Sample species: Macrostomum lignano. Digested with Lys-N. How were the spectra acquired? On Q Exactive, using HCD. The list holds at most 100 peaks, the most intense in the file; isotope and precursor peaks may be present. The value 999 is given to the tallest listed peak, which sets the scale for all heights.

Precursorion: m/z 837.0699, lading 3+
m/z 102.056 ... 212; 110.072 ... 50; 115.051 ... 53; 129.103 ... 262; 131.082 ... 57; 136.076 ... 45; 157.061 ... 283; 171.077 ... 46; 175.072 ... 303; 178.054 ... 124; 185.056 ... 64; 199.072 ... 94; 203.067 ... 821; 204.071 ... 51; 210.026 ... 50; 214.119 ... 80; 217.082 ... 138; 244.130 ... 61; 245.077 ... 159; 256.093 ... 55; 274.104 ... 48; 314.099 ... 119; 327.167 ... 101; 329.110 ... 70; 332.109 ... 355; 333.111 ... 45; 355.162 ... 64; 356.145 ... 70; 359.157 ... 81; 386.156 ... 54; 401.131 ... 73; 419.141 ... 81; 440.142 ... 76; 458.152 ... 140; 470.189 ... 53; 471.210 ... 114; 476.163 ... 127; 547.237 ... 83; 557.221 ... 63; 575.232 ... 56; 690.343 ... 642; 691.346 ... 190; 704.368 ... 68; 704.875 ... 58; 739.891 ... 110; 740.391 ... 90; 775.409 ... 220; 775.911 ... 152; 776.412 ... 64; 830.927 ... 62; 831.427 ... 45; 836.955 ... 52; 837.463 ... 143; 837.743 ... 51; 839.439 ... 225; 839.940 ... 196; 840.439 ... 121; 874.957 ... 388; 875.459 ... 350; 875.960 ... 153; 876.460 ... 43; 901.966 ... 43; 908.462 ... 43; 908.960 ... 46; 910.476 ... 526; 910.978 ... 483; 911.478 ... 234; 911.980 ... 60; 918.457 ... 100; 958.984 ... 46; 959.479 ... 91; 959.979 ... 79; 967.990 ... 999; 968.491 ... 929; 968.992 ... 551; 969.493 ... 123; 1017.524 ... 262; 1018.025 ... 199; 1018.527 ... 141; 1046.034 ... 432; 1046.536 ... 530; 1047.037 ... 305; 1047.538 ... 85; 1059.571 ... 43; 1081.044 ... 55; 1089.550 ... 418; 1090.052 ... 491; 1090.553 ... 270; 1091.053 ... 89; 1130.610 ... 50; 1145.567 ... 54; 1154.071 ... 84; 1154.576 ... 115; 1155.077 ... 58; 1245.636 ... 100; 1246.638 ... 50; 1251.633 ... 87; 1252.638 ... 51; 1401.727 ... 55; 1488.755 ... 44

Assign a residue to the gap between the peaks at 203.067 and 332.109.
Observed difference: 129.042. Matching residue: glutamate (E). Residue mass: 129.043.

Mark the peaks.
y1-H2O at 102.056, imm. H at 110.072, a2 at 175.072, b2-H2O at 185.056, internal ES-H2O at 199.072, b2 at 203.067, b2 13C at 204.071, internal ES at 217.082, internal SGV at 244.130, internal DE at 245.077, internal ESG-H2O at 256.093, internal ESG at 274.104, b3-H2O at 314.099, b3 at 332.109, b3 13C at 333.111, internal SGVD at 359.157, b4-H2O at 401.131, b4 at 419.141, b5-H2O at 458.152, b5 at 476.163, a6 at 547.237, b6-H2O at 557.221, b6 at 575.232, y6 at 690.343, y6 13C at 691.346, y12(2+) at 704.368, y12(2+) 13C at 704.875, y13(2+) at 739.891, y13(2+) 13C at 740.391, y14(2+) at 775.409, y14(2+) 13C at 775.911, y14(2+) 13C2 at 776.412, y15-NH3(2+) at 830.927, y15-NH3(2+) 13C at 831.427, y15(2+) at 839.439, y15(2+) 13C at 839.940, y15(2+) 13C2 at 840.439, y16(2+) at 874.957, y16(2+) 13C at 875.459, y16(2+) 13C2 at 875.960, y16(2+) 13C3 at 876.460, y17-NH3(2+) at 901.966, y17(2+) at 910.476, y17(2+) 13C at 910.978, y17(2+) 13C2 at 911.478, y17(2+) 13C3 at 911.980, y8 at 918.457, y18-H2O(2+) at 958.984, y18-NH3(2+) at 959.479, y18-NH3(2+) 13C at 959.979, y18(2+) at 967.990, y18(2+) 13C at 968.491, y18(2+) 13C2 at 968.992, y18(2+) 13C3 at 969.493, y9 at 1017.524, y9 13C at 1018.527, y20(2+) at 1046.034, y20(2+) 13C at 1046.536, y20(2+) 13C2 at 1047.037, y20(2+) 13C3 at 1047.538, y21-NH3(2+) at 1081.044, y21(2+) at 1089.550, y21(2+) 13C at 1090.052, y21(2+) 13C2 at 1090.553, y21(2+) 13C3 at 1091.053, y22-NH3(2+) at 1145.567, y22(2+) at 1154.071, y22(2+) 13C at 1154.576, y22(2+) 13C2 at 1155.077, y11 at 1251.633, y11 13C at 1252.638

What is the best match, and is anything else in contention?
SDESGVDAAQAARPHVLDGREVET, 99%

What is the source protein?
RRM domain-containing protein (BOX15_Mlig032518g1, A0A267DLK1), residues 64 to 87; the same sequence is also encoded elsewhere (other genes: 2).